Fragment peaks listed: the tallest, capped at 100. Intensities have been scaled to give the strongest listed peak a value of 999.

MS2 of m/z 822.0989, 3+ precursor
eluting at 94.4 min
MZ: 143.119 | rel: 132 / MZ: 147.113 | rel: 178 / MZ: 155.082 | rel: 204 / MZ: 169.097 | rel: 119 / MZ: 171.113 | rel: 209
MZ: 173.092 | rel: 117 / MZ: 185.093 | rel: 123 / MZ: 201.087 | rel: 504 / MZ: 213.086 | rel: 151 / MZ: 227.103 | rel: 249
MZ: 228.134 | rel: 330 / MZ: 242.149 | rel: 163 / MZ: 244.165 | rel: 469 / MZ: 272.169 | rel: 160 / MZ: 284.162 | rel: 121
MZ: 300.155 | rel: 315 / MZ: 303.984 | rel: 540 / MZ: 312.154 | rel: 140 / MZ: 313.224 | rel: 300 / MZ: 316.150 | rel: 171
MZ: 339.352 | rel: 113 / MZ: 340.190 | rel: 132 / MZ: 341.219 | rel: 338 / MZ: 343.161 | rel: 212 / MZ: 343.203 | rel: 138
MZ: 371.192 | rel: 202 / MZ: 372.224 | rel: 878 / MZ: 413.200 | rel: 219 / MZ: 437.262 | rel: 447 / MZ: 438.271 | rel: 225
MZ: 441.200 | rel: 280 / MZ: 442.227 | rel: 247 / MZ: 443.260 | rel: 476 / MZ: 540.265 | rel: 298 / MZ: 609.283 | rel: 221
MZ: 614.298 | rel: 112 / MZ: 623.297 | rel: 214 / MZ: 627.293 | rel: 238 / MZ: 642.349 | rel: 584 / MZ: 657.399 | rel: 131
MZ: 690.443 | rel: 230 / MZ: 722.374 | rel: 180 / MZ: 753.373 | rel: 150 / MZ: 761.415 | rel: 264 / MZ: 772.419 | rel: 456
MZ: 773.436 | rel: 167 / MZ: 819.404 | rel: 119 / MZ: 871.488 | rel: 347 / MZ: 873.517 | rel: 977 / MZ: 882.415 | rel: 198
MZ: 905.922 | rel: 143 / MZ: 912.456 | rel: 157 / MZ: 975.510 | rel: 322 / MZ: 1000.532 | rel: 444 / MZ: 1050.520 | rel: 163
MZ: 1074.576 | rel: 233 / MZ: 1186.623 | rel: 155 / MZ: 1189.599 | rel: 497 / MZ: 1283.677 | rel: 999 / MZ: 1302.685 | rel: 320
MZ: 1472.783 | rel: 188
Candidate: AEVAAPDVEVSLPSVEVDTLAPGAK (prob. 99%)
PTMs: none
Chemical formula: C108H178N26O39
Calculated monoisotopic mass: 2463.2745 Da
Mass error: +0.2 ppm
Cleavages seen: 15 of 24
Protein: AHNAK nucleoprotein 2 (AHNAK2, A0A3Q1MK97)
Species: Bos taurus
Precursor neutral mass: 2463.275 Da
Labelled peaks: 1283.677 [y13]; 372.224 [y4]; 642.349 [y13++]; 201.087 [b2]; 443.260 [y5]; 772.419 [y8]; 1000.532 [y10]; 871.488 [y9]; 300.155 [b3]; 540.265 [int PDVEV]; 441.200 [int PDVE]; 442.227 [b5]; 627.293 [int PDVEVS]; 413.200 [int PSVE]; 371.192 [b4]; 882.415 [b9]; 147.113 [y1]; 316.150 [int EVS]; 242.149 [int VAA]; 1050.520 [b11-H2O]; 1186.623 [y12]; 753.373 [b8]; 312.154 [int PDV]; 657.399 [y7]; 284.162 [int PSV]; 173.092 [a2]

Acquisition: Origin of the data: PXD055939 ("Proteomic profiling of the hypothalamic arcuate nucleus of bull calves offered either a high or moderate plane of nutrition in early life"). The sample was obtained from Bos taurus. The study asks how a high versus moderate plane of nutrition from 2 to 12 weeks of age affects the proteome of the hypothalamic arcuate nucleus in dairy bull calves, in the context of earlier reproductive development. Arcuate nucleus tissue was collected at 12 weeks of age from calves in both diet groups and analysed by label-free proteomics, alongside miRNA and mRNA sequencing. Sample conditions: material: hypothalamic arcuate nucleus. Cleaved with trypsin. Instrument: Q Exactive HF (fragmentation by HCD).